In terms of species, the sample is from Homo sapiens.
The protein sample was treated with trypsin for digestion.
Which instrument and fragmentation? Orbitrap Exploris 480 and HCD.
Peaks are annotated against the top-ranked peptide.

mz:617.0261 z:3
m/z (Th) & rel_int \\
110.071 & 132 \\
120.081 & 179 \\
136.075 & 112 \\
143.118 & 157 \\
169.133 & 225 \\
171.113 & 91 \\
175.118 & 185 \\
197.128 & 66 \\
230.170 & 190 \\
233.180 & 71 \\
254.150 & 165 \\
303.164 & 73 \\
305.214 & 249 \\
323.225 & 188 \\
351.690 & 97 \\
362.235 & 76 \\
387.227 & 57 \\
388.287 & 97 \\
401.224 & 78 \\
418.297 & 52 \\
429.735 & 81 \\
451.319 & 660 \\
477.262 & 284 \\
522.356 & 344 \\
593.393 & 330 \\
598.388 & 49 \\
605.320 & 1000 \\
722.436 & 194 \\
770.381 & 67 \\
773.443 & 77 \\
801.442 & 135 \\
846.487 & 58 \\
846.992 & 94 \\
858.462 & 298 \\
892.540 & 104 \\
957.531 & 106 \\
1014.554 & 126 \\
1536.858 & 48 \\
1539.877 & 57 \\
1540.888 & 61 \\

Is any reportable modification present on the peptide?
Yes, it has a TMTpro tag on the N-terminus, deamidation on N2 and a TMTpro tag on K13.

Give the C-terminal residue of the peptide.
Lysine [K].

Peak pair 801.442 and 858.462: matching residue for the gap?
The two peaks differ by 57.020; this matches glycine (G), residue mass 57.021.

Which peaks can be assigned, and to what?
605.320 [b3]; 451.319 [y1]; 522.356 [y2]; 593.393 [y3]; 858.462 [b6]; 477.262 [b2]; 305.214 [intact tag]; 169.133 [int PV-CO]; 722.436 [y4]; 254.150 [int PVG]; 143.118 [int GL-CO]; 801.442 [b5]; 1014.554 [b8]; 957.531 [b7]; 892.540 [y6]; 171.113 [int GL]; 773.443 [a5]; 362.235 [b1]; 197.128 [int PV]

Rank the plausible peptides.
(tmtpro)-GN(deam)QPVGVGLEAAK(tmtpro)
How sure: 0.98